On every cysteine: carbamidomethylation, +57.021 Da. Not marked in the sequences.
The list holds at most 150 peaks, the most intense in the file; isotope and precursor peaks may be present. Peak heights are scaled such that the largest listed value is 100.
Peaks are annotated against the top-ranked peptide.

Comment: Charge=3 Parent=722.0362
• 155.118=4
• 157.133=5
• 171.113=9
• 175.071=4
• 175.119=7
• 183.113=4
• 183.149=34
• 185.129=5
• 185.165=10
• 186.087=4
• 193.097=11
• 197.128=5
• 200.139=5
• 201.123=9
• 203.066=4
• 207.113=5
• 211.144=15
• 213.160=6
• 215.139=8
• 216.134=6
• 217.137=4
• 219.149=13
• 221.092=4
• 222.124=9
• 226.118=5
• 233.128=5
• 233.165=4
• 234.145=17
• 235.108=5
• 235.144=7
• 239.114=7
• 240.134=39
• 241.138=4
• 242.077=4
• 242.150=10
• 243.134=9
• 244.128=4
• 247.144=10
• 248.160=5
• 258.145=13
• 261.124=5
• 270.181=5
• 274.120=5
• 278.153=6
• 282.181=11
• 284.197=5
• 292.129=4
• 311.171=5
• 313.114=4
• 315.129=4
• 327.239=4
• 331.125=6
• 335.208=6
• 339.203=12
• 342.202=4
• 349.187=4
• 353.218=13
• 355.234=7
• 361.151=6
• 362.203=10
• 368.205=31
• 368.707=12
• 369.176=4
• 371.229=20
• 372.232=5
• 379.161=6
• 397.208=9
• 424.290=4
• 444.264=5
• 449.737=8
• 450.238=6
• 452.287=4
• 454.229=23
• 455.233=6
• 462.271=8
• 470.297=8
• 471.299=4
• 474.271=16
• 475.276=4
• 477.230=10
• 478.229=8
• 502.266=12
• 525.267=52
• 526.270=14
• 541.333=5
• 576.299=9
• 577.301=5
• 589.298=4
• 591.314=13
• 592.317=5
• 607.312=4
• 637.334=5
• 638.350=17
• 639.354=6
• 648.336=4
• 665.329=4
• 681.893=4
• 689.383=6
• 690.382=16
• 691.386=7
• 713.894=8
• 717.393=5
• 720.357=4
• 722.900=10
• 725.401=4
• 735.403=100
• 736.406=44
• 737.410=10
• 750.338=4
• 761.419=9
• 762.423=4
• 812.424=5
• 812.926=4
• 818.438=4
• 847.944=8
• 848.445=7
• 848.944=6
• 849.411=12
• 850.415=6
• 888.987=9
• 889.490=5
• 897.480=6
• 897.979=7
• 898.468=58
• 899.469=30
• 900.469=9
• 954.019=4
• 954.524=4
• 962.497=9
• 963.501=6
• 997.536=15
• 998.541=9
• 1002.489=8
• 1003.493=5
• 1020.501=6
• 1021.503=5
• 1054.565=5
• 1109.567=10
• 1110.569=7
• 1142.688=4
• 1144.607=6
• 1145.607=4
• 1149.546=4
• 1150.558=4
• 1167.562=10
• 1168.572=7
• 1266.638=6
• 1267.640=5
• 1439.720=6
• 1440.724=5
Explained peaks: 157.13 int IA-CO | 171.11 int VA | 175.07 int N(deam)S-CO | 183.15 int PI-CO | 185.13 int IA | 193.10 a2 | 203.07 int N(deam)S | 207.11 int SF-CO | 211.14 int PI | 215.14 int IE-CO | 216.13 y2-H2O | 219.15 int FV-CO | 221.09 b2 | 233.13 int YP-CO | 234.15 y2 | 235.11 int SF | 242.15 int IAG | 243.13 int IE | 247.14 int FV | 261.12 int YP | 282.18 int PIA | 292.13 int AGY | 331.13 int AGN(deam)S | 339.20 int PIAG | 342.20 int IEV | 349.19 b3 | 353.22 int KIE-H2O | 368.21 y7^2 | 368.71 y7^2+i | 371.23 int KIE | 372.23 int KIE+i | 379.16 int AGYS | 397.21 y3 | 444.26 b4-H2O | 449.74 y8^2 | 450.24 y8^2+i | 454.23 y4 | 455.23 y4+i | 462.27 b4 | 470.30 int KIEV | 471.30 int KIEV+i | 502.27 int PIAGY | 525.27 y5 | 526.27 y5+i | 589.30 int PIAGYS | 591.31 b5 | 592.32 b5+i | 607.31 y11-H2O^2 | 638.35 y6 | 639.35 y6+i | 690.38 b6 | 691.39 b6+i | 717.39 y7-H2O | 735.40 y7 | 736.41 y7+i | 737.41 y7+2i | 761.42 b7 | 762.42 b7+i | 818.44 b8 | 898.47 y8 | 899.47 y8+i | 900.47 y8+2i | 997.54 y9 | 998.54 y9+i | 1002.49 b10-H2O | 1003.49 b10-H2O+i | 1020.50 b10 | 1021.50 b10+i | 1144.61 y10 | 1145.61 y10+i | 1167.56 b11 | 1168.57 b11+i | 1266.64 b12 | 1267.64 b12+i
Peptide candidates:
1) GYKIEVAGN(deam)SFVYPIAGYSK: 0.98
Modifications: deamidation on N9 | Calculated monoisotopic mass: 2163.0888 Da | Species: Aliivibrio salmonicida | Neutral mass: 2163.087 Da

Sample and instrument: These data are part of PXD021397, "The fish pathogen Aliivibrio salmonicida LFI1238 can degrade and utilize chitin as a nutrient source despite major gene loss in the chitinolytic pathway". The sample derives from Aliivibrio salmonicida LFI1238. The sample: strain: LFI1238; medium: minimal medium with 1% beta-chitin as sole carbon source; time: mid-exponential phase. Digestion enzyme: trypsin. Instrument used: Q Exactive. Fragmentation used: HCD.